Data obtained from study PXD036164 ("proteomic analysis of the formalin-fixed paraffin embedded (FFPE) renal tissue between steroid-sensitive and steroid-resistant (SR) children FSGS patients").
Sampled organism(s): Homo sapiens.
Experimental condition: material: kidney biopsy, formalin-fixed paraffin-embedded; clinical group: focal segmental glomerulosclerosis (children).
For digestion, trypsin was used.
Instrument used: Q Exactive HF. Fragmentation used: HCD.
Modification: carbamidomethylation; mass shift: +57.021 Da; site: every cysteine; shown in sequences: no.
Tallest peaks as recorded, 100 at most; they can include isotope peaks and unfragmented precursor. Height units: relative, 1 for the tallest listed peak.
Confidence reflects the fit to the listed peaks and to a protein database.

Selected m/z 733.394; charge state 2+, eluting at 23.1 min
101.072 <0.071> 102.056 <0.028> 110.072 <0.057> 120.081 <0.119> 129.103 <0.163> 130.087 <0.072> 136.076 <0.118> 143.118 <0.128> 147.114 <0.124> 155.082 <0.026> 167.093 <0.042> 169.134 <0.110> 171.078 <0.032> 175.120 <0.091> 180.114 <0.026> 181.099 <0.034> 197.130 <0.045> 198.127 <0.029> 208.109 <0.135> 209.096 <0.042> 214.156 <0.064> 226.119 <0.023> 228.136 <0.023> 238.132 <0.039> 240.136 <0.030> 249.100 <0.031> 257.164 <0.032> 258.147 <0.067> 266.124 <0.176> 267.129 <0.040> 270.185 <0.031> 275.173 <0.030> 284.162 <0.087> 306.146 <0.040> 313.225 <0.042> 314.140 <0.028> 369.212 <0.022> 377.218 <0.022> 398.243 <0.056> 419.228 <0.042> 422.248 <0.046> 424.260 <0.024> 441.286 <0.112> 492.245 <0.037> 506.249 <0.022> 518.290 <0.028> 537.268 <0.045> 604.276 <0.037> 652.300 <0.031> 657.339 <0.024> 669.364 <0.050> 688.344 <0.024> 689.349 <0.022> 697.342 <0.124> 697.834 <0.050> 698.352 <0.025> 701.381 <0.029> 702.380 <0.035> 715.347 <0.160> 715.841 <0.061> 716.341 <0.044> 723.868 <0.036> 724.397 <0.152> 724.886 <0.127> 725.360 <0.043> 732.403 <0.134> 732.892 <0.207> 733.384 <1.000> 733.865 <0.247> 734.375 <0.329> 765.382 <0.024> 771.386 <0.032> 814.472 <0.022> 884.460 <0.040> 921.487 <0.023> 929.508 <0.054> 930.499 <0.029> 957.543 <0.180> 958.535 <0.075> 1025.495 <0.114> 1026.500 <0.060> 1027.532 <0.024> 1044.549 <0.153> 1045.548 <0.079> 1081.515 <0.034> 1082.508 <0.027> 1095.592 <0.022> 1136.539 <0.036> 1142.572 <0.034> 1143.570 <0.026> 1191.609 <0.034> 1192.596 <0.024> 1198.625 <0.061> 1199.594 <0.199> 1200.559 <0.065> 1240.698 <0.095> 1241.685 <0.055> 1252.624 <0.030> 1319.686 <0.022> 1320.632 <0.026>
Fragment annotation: 147.114 [y1+]; 275.173 [y2+]; 422.248 [y3+]; 537.268 [y4+]; 652.300 [y5+]; 765.382 [y6+]; 1025.495 [y8+]; 1252.624 [y10+]; 214.156 [b2+]; 313.225 [b3+]; 441.286 [b4+]; 814.472 [b7+]; 929.508 [b8+]; 1044.549 [b9+]; 1191.609 [b10+]; 1319.686 [b11+]; 129.103 [y1-H2O+]; 130.087 [y1-NH3+]; 257.164 [y2-H2O+]; 258.147 [y2-NH3+]; 1136.539 [y9-NH3+]; 197.130 [b2-NH3+]; 424.260 [b4-NH3+]; 1027.532 [b9-NH3+]; 724.397 [parent-H2O++]; 724.886 [parent-NH3++]; 101.072 [imm(Q)]; 120.081 [imm(F)]; 136.076 [imm(Y)]; 1026.500 [y8+ 13C]; 1045.548 [b9+ 13C]
Possible sequences:
#1 AK[+14.0157]VQPYLDDFQK (fairly high, 90%)
Modifications: methylation on K2
Chemical formula: C68H104N16O20
Share of listed intensity explained: 29%
From protein: Apolipoprotein A-I (APOA1, P02647)
Organism: Homo sapiens